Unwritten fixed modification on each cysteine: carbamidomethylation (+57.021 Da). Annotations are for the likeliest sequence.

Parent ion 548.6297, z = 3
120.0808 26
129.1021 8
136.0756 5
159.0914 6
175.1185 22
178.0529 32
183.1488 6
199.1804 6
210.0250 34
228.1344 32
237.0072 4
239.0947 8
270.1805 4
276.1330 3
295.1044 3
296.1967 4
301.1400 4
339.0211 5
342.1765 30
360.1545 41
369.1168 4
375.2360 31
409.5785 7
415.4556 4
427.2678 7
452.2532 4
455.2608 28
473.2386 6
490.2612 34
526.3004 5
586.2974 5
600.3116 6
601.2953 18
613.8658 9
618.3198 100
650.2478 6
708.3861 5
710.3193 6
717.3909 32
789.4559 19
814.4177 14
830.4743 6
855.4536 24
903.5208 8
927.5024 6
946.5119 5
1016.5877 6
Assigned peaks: y1 at 175.1185; y3 at 375.2360; y4 at 490.2612; y5 at 618.3198; y6 at 717.3909; y7 at 830.4743; b2 at 228.1344; b3 at 342.1765; b4 at 455.2608; b7 at 814.4177; b8 at 927.5024; y4-NH3 at 473.2386; y5-H2O at 600.3116; y5-NH3 at 601.2953; a4 at 427.2678; internal PFD at 360.1545; imm. F at 120.0808
Best match: VQNLPFDLVQDSIR
Confidence: high, 99%
Modified residues: none
Chemical formula: C73H118N20O23
Calculated monoisotopic mass: 1642.8679 Da
Bond coverage: 9 of 13
Protein: Protein F37C4.5 (F37C4.5, O44400)
Location: 49-62
Observed mass: 1642.867 Da

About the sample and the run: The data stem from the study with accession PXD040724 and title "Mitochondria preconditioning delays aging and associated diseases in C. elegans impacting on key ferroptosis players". Source organism: Caenorhabditis elegans. Enzyme used for proteolysis: trypsin. Measured on Q Exactive.